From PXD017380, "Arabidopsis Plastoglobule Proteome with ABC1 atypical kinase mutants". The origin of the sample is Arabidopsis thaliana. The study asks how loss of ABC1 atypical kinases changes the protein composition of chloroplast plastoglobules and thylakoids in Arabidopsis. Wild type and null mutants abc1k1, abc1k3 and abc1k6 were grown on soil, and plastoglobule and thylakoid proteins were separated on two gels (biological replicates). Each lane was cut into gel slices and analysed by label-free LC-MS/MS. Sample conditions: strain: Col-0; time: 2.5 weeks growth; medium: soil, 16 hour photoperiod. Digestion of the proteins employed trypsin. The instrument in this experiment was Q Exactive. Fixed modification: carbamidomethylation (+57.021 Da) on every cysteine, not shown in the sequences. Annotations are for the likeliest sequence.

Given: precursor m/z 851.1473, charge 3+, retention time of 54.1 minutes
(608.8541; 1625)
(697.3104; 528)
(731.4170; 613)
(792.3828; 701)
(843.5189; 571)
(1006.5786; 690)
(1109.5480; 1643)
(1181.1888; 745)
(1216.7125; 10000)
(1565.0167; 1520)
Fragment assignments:
843.5189: y7
1006.5786: y8 +Y
1216.7125: y10 +PL
608.8541: y10++
697.3104: b6
1109.5480: b10
792.3828: b7-H2O
Sequence: EQDPVQILDALLPLYLNSQILR
Confidence in the match: weak
Competing matches: none